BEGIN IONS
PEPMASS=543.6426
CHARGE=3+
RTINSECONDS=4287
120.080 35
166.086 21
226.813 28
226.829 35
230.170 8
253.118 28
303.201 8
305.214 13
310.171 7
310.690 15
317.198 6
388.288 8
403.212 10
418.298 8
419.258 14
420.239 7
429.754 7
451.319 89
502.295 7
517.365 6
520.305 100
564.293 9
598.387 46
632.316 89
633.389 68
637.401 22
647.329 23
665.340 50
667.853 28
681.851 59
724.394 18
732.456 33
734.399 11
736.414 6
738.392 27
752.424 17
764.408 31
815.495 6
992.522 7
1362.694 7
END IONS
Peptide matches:
1. (tmtpro)-DSGTVLDWK(tmtpro) (almost certain)
Modifications: a TMTpro tag on the N-terminus and a TMTpro tag on K9; Formula: C61[13C]14H119N13[15N]4O22; Monoisotopic mass: 1627.9067 Da; Share of listed intensity explained: 28%; Bonds covered: 7 of 8; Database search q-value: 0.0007; Observed mass: 1627.906 Da
Peaks accounted for:
intact tag: 305.214
y(2)-NH3++: 310.690
b(1): 420.239
y(1): 451.319
b(3): 564.293
y(2): 637.401
b(4)-H2O: 647.329
b(4): 665.340
a(5): 736.414
y(3): 752.424
b(5): 764.408
b(7): 992.522

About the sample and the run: Proteolysis: trypsin. The peptides were measured on Orbitrap Fusion Lumos.